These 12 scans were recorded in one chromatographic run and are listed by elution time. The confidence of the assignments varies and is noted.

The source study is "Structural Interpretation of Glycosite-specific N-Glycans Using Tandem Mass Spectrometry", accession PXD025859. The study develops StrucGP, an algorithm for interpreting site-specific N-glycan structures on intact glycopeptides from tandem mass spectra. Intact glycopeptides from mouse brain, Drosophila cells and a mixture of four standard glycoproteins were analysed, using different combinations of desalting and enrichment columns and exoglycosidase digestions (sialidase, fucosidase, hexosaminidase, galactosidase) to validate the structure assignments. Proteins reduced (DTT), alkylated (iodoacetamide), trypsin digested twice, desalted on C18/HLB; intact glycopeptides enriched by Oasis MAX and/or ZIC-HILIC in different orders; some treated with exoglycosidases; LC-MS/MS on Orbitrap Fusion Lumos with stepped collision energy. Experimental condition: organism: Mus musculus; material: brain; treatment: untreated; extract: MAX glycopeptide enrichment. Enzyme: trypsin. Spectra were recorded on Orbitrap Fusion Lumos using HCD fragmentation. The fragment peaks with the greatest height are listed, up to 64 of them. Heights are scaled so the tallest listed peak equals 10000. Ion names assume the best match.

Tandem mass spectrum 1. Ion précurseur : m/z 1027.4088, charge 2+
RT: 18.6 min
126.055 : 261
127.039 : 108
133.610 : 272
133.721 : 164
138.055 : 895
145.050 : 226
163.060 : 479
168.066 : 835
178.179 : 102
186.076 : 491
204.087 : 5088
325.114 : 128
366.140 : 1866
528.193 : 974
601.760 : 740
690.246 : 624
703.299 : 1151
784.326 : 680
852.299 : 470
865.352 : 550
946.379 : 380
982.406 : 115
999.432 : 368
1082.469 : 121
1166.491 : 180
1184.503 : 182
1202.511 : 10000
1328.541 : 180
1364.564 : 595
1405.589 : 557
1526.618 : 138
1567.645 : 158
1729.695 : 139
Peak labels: -
Top hit: unknown

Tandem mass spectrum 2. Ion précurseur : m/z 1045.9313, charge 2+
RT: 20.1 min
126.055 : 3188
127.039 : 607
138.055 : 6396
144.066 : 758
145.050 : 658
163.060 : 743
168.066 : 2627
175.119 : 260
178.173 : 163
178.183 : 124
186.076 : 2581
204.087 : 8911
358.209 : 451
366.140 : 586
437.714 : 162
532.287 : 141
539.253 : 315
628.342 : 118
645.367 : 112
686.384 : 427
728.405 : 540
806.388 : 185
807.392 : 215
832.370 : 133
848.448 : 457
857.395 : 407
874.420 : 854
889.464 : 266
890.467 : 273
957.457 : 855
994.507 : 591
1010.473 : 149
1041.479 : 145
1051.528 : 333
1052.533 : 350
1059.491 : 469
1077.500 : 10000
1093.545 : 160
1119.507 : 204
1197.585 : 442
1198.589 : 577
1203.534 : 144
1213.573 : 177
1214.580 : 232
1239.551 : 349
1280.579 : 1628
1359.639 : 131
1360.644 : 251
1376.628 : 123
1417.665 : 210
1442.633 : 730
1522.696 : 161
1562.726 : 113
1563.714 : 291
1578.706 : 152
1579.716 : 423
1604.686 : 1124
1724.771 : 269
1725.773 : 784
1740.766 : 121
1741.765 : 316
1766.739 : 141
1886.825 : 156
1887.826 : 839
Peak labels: 138.055 oxonium HexNAc fragment; 144.066 oxonium HexNAc fragment; 168.066 oxonium HexNAc-2H2O; 175.119 y1; 186.076 oxonium HexNAc-H2O; 204.087 oxonium HexNAc; 366.140 oxonium HexHexNAc; 437.714 Y0^2; 532.287 y5; 539.253 Y1^2; 874.420 Y0; 1077.500 Y1; 1280.579 Y2; 1442.633 Y3; 1604.686 Y4; 1766.739 Y5
Top hit: MPN[+1216.4229]GTQAR (highly likely, 90%)
Modified residues: an N-glycan of composition HexNAc2Hex5 on N3; Intensity explained: 67%; Bonds covered: 2 of 7; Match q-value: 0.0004; Source protein: Sushi domain-containing protein 2 (Susd2, Q9DBX3)

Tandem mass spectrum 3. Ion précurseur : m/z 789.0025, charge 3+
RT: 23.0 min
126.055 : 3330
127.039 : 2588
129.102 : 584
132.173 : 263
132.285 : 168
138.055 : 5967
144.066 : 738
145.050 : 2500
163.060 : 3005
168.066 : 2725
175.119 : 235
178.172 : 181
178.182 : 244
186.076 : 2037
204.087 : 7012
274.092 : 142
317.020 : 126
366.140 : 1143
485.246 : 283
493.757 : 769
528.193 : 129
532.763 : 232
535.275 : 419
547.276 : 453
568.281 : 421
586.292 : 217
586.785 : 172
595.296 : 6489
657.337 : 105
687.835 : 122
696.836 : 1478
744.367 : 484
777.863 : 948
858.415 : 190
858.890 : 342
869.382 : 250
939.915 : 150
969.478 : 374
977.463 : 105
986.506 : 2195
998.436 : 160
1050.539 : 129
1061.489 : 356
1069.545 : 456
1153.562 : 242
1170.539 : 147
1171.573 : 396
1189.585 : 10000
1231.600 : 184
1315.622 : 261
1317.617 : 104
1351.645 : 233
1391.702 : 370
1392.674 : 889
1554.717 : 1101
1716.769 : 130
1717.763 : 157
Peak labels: 138.055 oxonium HexNAc fragment; 144.066 oxonium HexNAc fragment; 168.066 oxonium HexNAc-2H2O; 175.119 y1; 186.076 oxonium HexNAc-H2O; 204.087 oxonium HexNAc; 366.140 oxonium HexHexNAc; 485.246 y3; 493.757 Y0^2; 528.193 oxonium Hex2HexNAc; 595.296 Y1^2; 657.337 y5; 696.836 Y2^2; 744.367 y6; 777.863 Y3^2; 858.415 y7; 858.890 Y4^2; 939.915 Y5^2; 986.506 Y0; 1189.585 Y1; 1392.674 Y2; 1554.717 Y3; 1716.769 Y4; 1717.763 Y4 13C
Top hit: KN[+1378.4757]STAYFR (highly likely, 90%)
Modified residues: an N-glycan of composition HexNAc2Hex6 on N2; Intensity explained: 71%; Bonds covered: 5 of 7; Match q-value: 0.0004

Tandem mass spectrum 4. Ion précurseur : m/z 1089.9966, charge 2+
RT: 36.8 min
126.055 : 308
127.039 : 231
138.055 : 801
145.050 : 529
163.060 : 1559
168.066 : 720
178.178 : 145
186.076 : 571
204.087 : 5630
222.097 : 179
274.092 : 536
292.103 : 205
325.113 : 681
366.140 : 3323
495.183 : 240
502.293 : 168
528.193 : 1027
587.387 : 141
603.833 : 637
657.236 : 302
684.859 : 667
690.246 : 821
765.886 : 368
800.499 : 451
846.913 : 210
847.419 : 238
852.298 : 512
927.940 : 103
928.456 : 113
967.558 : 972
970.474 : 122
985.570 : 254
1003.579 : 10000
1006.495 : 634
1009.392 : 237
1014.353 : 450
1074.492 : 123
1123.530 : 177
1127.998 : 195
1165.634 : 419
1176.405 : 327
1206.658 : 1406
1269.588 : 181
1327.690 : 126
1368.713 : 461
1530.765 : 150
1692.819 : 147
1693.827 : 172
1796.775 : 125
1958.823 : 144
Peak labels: -
Top hit: not identified

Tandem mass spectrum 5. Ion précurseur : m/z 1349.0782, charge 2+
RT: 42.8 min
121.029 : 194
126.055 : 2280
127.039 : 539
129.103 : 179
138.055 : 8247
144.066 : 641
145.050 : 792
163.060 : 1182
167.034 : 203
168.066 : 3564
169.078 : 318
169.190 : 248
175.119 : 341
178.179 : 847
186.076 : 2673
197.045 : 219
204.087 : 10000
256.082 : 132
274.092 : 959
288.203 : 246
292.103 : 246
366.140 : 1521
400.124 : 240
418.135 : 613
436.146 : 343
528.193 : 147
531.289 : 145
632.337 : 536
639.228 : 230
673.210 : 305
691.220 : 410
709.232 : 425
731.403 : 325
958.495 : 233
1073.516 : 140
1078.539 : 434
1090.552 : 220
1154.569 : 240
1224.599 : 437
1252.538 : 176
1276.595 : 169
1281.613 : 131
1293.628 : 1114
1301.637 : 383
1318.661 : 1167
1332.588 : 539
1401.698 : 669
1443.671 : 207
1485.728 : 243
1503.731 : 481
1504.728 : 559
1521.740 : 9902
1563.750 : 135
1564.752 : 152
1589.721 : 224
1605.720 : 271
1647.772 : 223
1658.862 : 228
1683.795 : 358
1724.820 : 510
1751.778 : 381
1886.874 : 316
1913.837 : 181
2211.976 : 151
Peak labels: 138.055 oxonium HexNAc fragment; 144.066 oxonium HexNAc fragment; 168.066 oxonium HexNAc-2H2O; 175.119 y1; 186.076 oxonium HexNAc-H2O; 204.087 oxonium HexNAc; 288.203 y2; 366.140 oxonium HexHexNAc; 528.193 oxonium Hex2HexNAc; 531.289 y4; 632.337 y5; 731.403 y6; 1073.516 y10-NH3; 1090.552 y10; 1318.661 Y0; 1521.740 Y1; 1724.820 Y2; 1886.874 Y3
Top hit: IDSTGNVTNELR plus an N-glycan near 1378 Da; its composition is open (highly likely, 90%)

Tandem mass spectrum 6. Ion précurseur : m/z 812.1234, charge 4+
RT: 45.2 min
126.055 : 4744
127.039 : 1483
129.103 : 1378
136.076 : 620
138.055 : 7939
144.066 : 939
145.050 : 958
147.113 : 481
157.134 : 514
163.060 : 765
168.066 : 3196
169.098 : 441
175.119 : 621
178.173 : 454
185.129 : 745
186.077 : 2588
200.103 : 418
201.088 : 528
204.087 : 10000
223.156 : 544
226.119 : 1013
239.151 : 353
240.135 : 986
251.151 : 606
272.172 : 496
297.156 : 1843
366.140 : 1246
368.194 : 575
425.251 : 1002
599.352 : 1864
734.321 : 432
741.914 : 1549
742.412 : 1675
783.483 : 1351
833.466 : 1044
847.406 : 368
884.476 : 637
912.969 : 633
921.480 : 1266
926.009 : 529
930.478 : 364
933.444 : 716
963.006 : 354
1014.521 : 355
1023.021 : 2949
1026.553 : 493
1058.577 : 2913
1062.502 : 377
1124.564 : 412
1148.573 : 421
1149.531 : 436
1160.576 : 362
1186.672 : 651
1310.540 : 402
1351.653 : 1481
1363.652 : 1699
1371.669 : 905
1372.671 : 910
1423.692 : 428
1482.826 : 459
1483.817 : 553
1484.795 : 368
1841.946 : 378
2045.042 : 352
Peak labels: -
Top hit: unknown

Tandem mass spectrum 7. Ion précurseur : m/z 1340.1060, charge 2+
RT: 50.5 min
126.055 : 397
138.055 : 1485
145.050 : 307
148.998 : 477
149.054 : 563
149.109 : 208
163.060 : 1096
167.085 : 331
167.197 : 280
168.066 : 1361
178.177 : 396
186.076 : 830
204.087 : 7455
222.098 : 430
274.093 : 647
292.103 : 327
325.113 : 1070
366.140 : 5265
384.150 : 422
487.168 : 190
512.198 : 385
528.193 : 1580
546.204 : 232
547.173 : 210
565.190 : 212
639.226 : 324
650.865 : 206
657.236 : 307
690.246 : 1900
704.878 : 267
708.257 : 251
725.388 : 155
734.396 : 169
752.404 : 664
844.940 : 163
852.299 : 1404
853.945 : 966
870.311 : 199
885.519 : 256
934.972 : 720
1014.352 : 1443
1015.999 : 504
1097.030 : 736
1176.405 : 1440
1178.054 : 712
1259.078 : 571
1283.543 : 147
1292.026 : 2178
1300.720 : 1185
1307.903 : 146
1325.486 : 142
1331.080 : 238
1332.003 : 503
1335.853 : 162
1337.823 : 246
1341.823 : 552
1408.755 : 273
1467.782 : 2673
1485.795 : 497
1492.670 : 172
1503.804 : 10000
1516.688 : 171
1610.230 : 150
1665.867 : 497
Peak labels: -
Top hit: unassigned

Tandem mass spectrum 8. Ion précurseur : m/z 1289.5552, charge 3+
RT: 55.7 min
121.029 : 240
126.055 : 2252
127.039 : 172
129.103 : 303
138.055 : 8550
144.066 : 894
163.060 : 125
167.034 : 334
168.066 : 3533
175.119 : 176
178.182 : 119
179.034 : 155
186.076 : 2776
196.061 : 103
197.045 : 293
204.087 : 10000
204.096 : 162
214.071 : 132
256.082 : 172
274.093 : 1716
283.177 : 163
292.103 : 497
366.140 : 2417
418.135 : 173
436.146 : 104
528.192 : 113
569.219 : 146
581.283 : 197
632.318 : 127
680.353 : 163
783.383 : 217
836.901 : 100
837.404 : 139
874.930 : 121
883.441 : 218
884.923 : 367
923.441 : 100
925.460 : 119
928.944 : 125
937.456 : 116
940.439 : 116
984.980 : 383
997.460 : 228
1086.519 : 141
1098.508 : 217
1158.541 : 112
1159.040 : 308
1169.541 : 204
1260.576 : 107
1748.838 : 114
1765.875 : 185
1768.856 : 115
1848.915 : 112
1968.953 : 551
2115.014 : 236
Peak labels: 138.055 oxonium HexNAc fragment; 144.066 oxonium HexNAc fragment; 168.066 oxonium HexNAc-2H2O; 175.119 y1; 186.076 oxonium HexNAc-H2O; 204.087 oxonium HexNAc; 274.093 oxonium NeuAc-H2O; 283.177 internal PGK; 292.103 oxonium NeuAc; 366.140 oxonium HexHexNAc; 528.192 oxonium Hex2HexNAc; 581.283 y4; 680.353 y5; 783.383 y14^2; 883.441 Y0^2; 940.439 y7; 984.980 Y1^2; 997.460 y8; 1086.519 b11; 1098.508 y9; 1169.541 y10; 1765.875 Y0; 1968.953 Y1; 2115.014 Y1+Fuc
Top hit: ISPGKN[+2100.7615]ATGMEVGWYR (highly likely, 90%)
Modified residues: an N-glycan of composition HexNAc5Hex4Fuc1NeuAc1 on N6; Intensity explained: 83%; Bonds covered: 8 of 15; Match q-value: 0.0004

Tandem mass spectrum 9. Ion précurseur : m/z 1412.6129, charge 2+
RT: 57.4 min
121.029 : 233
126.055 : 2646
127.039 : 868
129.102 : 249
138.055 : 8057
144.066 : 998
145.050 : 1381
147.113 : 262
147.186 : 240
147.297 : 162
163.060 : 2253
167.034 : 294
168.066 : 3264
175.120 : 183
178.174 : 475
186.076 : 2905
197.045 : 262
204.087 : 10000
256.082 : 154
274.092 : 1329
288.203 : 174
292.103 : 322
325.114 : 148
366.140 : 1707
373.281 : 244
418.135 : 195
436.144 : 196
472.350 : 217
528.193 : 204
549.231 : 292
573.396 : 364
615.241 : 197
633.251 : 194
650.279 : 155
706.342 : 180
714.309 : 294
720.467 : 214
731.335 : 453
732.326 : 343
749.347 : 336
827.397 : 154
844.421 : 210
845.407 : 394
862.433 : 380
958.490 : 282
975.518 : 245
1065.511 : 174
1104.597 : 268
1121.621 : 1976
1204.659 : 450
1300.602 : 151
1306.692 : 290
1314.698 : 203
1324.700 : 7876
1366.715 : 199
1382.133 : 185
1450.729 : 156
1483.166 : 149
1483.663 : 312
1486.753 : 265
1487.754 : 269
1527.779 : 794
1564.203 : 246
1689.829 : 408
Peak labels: 129.102 y1-H2O; 138.055 oxonium HexNAc fragment; 144.066 oxonium HexNAc fragment; 147.113 y1; 168.066 oxonium HexNAc-2H2O; 186.076 oxonium HexNAc-H2O; 204.087 oxonium HexNAc; 366.140 oxonium HexHexNAc; 373.281 y3; 472.350 y4; 528.193 oxonium Hex2HexNAc; 549.231 b5; 573.396 y5; 633.251 b6-NH3; 650.279 b6; 720.467 y6; 731.335 b7-H2O; 732.326 b7-NH3; 749.347 b7; 844.421 b8-H2O; 845.407 b8-NH3; 862.433 b8; 958.490 b9-NH3; 975.518 b9; 1121.621 Y0; 1324.700 Y1; 1527.779 Y2; 1689.829 Y3
Top hit: SAENFTVLIK plus an N-glycan near 1703 Da; its composition is open (highly likely, 90%)

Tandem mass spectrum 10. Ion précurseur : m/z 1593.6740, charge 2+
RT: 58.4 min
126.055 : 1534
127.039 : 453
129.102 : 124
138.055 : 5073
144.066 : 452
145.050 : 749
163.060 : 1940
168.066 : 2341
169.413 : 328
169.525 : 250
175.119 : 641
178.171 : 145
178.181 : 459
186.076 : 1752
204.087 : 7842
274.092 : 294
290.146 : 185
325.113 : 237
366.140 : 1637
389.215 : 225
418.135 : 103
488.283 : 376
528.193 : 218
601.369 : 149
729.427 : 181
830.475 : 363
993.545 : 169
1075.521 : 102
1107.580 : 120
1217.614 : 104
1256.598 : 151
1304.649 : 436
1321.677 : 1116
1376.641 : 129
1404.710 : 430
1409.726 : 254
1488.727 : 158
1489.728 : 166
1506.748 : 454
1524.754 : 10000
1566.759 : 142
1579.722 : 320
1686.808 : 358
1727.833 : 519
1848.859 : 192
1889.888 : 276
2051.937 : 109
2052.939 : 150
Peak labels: 138.055 oxonium HexNAc fragment; 144.066 oxonium HexNAc fragment; 168.066 oxonium HexNAc-2H2O; 175.119 y1; 186.076 oxonium HexNAc-H2O; 204.087 oxonium HexNAc; 290.146 y2; 366.140 oxonium HexHexNAc; 389.215 y3; 488.283 y4; 528.193 oxonium Hex2HexNAc; 601.369 y5; 729.427 y6; 830.475 y7; 993.545 y8; 1107.580 y9; 1321.677 Y0; 1524.754 Y1; 1727.833 Y2; 1889.888 Y3; 2051.937 Y4; 2052.939 Y4 13C
Top hit: DVNYTQIVVDR plus an N-glycan near 1865 Da; its composition is open (highly likely, 90%)

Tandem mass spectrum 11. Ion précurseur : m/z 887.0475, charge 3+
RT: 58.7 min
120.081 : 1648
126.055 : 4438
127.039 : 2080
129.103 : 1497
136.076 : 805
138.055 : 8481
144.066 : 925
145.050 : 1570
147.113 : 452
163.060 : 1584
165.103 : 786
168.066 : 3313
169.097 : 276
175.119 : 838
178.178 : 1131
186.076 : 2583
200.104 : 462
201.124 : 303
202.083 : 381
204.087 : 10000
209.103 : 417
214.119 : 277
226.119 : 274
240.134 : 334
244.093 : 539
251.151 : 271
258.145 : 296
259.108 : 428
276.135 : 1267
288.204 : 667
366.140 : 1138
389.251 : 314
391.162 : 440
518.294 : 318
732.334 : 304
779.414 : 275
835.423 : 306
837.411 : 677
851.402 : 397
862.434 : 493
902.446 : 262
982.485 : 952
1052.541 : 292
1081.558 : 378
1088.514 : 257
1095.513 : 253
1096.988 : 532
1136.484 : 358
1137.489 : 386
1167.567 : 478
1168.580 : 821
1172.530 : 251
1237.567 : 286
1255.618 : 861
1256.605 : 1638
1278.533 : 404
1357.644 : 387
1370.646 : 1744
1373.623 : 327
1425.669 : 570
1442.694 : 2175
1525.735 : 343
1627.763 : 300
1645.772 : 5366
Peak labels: 120.081 immonium F; 138.055 oxonium HexNAc fragment; 144.066 oxonium HexNAc fragment; 168.066 oxonium HexNAc-2H2O; 175.119 y1; 186.076 oxonium HexNAc-H2O; 204.087 oxonium HexNAc; 244.093 internal QD; 259.108 b2-NH3; 276.135 b2; 288.204 y2; 366.140 oxonium HexHexNAc; 389.251 y3; 391.162 b3; 518.294 y4; 1052.541 y9; 1137.489 b10-H2O; 1167.567 y10; 1442.694 Y0; 1645.772 Y1
Top hit: FQDSSVFN[+1216.4229]ETLR (highly likely, 90%)
Modified residues: an N-glycan of composition HexNAc2Hex5 on N8; Intensity explained: 57%; Bonds covered: 6 of 11; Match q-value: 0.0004

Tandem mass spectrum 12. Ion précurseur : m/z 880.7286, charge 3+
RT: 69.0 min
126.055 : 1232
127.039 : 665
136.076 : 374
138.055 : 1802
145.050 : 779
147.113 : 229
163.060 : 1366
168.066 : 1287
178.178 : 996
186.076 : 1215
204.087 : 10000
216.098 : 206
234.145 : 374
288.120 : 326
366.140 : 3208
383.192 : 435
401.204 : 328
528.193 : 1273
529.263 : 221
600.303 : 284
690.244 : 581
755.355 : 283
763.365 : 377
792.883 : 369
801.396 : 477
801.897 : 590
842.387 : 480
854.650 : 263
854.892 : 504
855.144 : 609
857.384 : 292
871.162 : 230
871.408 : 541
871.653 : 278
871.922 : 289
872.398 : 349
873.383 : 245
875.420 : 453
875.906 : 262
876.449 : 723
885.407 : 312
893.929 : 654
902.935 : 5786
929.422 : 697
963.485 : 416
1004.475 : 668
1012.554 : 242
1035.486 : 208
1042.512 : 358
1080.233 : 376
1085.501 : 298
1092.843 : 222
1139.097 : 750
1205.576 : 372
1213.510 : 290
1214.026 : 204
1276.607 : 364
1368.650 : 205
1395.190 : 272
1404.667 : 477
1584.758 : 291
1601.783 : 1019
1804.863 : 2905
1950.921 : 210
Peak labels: 136.076 immonium Y; 138.055 oxonium HexNAc fragment; 147.113 y1; 168.066 oxonium HexNAc-2H2O; 186.076 oxonium HexNAc-H2O; 204.087 oxonium HexNAc; 234.145 y2; 288.120 b3; 366.140 oxonium HexHexNAc; 383.192 b4-H2O; 401.204 b4; 528.193 oxonium Hex2HexNAc; 529.263 b5; 600.303 b6; 763.365 b7; 801.396 Y0^2; 801.897 Y0^2 13C; 876.449 b8; 902.935 Y1^2; 963.485 b9; 1004.475 Y2^2; 1085.501 Y3^2; 1368.650 b13; 1601.783 Y0; 1804.863 Y1; 1950.921 Y1+Fuc
Top hit: DATIQAYLSSGN[+1038.3751]FSK (highly likely, 90%)
Modified residues: an N-glycan of composition HexNAc2Hex3Fuc1 on N12; Intensity explained: 67%; Bonds covered: 9 of 14; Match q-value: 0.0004; Source protein: Lysosome-associated membrane glycoprotein 1 (Lamp1, P11438)